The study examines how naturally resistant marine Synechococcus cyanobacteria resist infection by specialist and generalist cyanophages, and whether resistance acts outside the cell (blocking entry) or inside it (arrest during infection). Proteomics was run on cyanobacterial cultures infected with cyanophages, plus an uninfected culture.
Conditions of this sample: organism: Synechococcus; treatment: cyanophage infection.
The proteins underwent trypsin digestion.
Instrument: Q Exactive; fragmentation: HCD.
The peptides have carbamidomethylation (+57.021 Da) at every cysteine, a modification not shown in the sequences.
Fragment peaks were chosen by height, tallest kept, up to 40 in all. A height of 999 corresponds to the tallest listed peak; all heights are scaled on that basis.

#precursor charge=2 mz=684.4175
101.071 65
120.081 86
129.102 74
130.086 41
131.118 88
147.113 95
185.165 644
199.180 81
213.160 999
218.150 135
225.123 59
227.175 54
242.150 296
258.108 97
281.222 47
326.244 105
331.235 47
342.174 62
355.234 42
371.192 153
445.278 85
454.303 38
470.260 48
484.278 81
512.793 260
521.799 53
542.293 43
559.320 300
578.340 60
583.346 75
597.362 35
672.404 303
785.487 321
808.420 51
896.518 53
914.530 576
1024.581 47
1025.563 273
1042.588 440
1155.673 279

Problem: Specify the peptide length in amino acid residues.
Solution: Residues: 12.

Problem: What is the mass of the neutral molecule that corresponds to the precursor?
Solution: The m/z less the proton mass (1.00728), all multiplied by 2, is 1366.820 Da.

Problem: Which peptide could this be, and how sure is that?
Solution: VLIQELINNIAK [0.99]

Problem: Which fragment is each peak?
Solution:
147.113	y1
218.150	y2
331.235	y3
445.278	y4
559.320	y5
672.404	y6
785.487	y7
914.530	y8
1042.588	y9
521.799	y9 2+
1155.673	y10
578.340	y10 2+
213.160	b2
326.244	b3
454.303	b4
583.346	b5
129.102	y1-H2O
130.086	y1-NH3
542.293	y5-NH3
896.518	y8-H2O
1024.581	y9-H2O
1025.563	y9-NH3
512.793	y9-H2O 2+
185.165	a2
199.180	LI-CO internal
227.175	LI internal
242.150	IQ internal
258.108	QE internal
355.234	LIQ internal
371.192	IQE internal
470.260	ELIN internal
484.278	LIQE internal
101.071	Imm-Q

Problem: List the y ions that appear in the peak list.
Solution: y1, y2, y3, y4, y5, y6, y7, y8, y9 and y10.

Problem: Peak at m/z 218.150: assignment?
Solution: Ion: y2. m/z: 218.150. Corresponds to the last 2 residues (AK), charge 1+.